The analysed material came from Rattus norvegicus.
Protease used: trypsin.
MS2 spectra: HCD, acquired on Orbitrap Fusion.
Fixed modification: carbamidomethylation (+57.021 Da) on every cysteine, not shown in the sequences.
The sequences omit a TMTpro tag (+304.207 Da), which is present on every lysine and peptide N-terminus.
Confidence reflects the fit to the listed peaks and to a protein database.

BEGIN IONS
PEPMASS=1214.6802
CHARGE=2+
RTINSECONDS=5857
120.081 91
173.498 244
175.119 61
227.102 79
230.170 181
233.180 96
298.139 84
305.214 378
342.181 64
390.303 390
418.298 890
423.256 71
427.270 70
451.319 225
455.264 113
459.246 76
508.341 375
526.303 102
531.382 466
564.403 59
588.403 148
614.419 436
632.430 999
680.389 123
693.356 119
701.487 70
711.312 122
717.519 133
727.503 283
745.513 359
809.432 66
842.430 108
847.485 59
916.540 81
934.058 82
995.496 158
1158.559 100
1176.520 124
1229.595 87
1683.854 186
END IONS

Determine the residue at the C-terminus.
K (lysine).

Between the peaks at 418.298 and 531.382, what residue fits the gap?
The separation is 113.084, consistent with leucine or isoleucine (L/I) at residue mass 113.084.

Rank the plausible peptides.
IITIPPFLAYGEEGDGK
Posterior probability: 99%

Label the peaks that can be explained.
451.32 y1 +K
508.34 y2 +G
680.39 y4 +GD
809.43 y5 +E
995.50 y7 +GE
1158.56 y8 +Y
1229.60 y9 +A
1683.85 y13
842.43 y13++
418.30 b1 +I
531.38 b2 +I
632.43 b3 +T
745.51 b4 +I
614.42 b3-H2O
727.50 b4-H2O
390.30 a1
717.52 a4
342.18 internal PPF
455.26 internal IPPF
526.30 internal PPFLA
120.08 immonium F
305.21 cleaved tag

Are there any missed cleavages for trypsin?
The peptide contains none.

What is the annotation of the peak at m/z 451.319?
Ion: y1. m/z: 451.319. Corresponds to the last residue (K), charge 1+.

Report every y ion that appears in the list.
y1, y2, y4, y5, y7, y8, y9 and y13.

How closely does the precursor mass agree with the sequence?
By calculation the m/z is 1214.6846, which means an error of -3.6 ppm.